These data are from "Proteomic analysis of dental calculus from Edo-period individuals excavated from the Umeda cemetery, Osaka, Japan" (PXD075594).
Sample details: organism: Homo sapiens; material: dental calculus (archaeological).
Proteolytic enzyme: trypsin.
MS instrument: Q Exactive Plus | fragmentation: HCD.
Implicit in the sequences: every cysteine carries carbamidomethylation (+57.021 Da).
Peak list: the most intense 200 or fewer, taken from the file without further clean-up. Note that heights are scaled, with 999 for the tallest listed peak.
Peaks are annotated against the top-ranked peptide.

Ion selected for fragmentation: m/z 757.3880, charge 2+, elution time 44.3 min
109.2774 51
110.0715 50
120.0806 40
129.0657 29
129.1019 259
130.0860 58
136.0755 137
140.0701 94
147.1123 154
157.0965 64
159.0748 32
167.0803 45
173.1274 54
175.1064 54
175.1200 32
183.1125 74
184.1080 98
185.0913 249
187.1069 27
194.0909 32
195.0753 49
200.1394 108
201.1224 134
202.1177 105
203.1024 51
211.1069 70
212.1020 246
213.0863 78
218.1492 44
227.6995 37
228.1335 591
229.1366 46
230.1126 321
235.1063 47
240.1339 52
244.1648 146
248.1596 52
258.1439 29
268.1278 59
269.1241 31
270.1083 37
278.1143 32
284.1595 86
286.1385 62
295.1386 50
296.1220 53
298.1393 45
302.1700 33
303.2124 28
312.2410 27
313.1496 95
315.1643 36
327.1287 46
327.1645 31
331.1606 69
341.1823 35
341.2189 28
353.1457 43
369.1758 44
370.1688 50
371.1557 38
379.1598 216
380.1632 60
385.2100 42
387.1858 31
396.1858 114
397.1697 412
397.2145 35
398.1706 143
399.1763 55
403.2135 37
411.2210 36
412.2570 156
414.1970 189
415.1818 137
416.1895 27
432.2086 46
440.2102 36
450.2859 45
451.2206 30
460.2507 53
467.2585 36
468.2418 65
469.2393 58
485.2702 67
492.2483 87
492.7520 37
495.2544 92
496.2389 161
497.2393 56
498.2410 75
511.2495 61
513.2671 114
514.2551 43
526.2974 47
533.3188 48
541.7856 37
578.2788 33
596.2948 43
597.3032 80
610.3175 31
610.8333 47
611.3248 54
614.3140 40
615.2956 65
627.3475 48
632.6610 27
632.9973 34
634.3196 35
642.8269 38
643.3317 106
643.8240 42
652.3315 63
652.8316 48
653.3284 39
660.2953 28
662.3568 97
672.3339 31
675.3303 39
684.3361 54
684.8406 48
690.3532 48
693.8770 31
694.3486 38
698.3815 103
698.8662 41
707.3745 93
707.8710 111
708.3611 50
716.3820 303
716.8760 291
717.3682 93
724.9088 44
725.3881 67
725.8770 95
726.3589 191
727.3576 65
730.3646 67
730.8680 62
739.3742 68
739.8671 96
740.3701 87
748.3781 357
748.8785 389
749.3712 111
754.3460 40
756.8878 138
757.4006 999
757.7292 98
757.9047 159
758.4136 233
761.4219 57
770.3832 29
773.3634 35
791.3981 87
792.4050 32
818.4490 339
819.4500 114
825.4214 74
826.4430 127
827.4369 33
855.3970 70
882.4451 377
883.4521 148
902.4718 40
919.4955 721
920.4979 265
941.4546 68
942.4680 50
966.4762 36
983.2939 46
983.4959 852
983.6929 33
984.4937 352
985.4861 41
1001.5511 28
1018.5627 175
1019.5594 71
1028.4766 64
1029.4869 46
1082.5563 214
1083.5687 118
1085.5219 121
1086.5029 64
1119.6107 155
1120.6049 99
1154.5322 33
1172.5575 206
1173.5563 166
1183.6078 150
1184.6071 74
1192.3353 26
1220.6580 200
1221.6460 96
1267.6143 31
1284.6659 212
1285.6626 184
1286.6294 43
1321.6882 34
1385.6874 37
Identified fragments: y1 147.1123, y2 303.2124, y3 450.2859, y5 726.3589, y6 825.4214, y7 882.4451, y8 983.4959, y8++ 492.2483, y9 1082.5563, y9++ 541.7856, y10 1183.6078, y11 1284.6659, y11++ 642.8269, y12 1385.6874, b2 230.1126, b3 331.1606, b4 432.2086, b12++ 684.3361, y1-H2O 129.1019, y1-NH3 130.0860, y4-CH4SO 533.3188, y5-CH4SO 662.3568, y7-CH4SO 818.4490, y8-CH4SO 919.4955, y8-NH3 966.4762, y8-CH4SO++ 460.2507, y9-CH4SO 1018.5627, y10-CH4SO 1119.6107, y11-CH4SO 1220.6580, y11-NH3 1267.6143, y11-CH4SO++ 610.8333, y11-NH3++ 634.3196, b2-H2O 212.1020, b2-NH3 213.0863, b3-H2O 313.1496, b4-H2O 414.1970, b4-NH3 415.1818, b5-H2O 513.2671, b5-NH3 514.2551, b6-H2O 614.3140, b6-NH3 615.2956, b12-H2O++ 675.3303, a2 202.1177, precursor-CH4SO++ 725.3881, precursor-H2O++ 748.3781, precursor-NH3++ 748.8785, int VTG-H2O 240.1339, int VTG 258.1439, int GVE-H2O 268.1278, int TTV-H2O 284.1595, int GVE 286.1385, int TTV 302.1700, int TGVE 387.1858, imm F 120.0806, y8++ 13C 492.7520, b12++ 13C 684.8406, y5 13C 727.3576, y7-CH4SO 13C 819.4500, y7 13C 883.4521, y8-CH4SO 13C 920.4979, y8 13C 984.4937, y9-CH4SO 13C 1019.5594, y9 13C 1083.5687, y10-CH4SO 13C 1120.6049, y10 13C 1184.6071, y11 13C 1285.6626
Call: QTTTVTGVEM[Oxidation]FRK (0.99)
Modifications: oxidation on M10
Mass error: +0.5 ppm
Explained intensity: 45%
Backbone bonds with an ion: 11 of 12
Measured neutral mass: 1512.761 Da
Residues the ladder does not order: E9-M10